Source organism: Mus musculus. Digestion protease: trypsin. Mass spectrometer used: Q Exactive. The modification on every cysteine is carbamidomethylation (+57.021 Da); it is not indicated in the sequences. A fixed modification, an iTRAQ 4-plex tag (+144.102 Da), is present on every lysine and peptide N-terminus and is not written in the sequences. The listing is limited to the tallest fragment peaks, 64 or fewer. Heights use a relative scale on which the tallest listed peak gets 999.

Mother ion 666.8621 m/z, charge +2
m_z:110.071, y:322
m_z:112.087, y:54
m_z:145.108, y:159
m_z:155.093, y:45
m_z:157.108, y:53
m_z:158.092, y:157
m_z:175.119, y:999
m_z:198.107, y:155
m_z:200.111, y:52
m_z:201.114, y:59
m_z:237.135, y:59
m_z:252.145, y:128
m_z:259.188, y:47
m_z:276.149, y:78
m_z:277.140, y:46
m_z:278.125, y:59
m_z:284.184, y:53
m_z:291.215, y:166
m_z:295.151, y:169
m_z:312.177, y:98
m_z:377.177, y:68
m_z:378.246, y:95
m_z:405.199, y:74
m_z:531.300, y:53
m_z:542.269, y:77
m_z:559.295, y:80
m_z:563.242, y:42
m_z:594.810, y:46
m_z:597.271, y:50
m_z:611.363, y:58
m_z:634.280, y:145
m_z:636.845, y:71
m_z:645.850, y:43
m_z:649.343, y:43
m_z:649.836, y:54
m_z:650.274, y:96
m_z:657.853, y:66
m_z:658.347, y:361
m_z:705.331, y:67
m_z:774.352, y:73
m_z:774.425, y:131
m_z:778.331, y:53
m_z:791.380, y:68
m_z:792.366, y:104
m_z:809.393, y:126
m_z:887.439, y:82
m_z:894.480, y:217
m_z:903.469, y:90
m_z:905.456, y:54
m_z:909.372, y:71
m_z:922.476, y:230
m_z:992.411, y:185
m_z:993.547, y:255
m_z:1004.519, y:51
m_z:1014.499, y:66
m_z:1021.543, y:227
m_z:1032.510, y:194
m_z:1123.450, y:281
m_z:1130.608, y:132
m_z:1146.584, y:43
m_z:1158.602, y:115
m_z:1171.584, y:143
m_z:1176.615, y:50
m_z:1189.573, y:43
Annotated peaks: 110.071 -> imm. H, 112.087 -> imm. R-17, 145.108 -> tag ion, 157.108 -> y1-18, 158.092 -> y1-17, 175.119 -> y1, 237.135 -> internal VH, 295.151 -> y2-17, 312.177 -> y2, 405.199 -> b5^2+, 531.300 -> a3, 542.269 -> b3-17, 559.295 -> b3, 611.363 -> y5, 657.853 -> p-18^2+, 658.347 -> p-17^2+, 705.331 -> b4-17, 774.425 -> y6, 791.380 -> b5-18, 792.366 -> b5-17, 809.393 -> b5, 894.480 -> a6, 903.469 -> y7, 905.456 -> b6-17, 922.476 -> b6, 993.547 -> a7, 1004.519 -> b7-17, 1014.499 -> y8-18, 1021.543 -> b7, 1032.510 -> y8, 1130.608 -> a8, 1158.602 -> b8
Assignment: REEYSIVHR
Match probability: 99%
Chemical formula: C55[13C]3H93N18[15N]O17 | Calculated monoisotopic mass: 1331.7068 Da | Share of listed intensity explained: 65% | Backbone bonds with an ion: 8 of 8 | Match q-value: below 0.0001 | Source protein: Cilia- and flagella-associated protein 95 (Cfap95, Q9CQC3) | Protein positions: 173-181 | Protein's organism: Mus musculus | Neutral mass: 1331.710 Da | Stretches of unproven order: none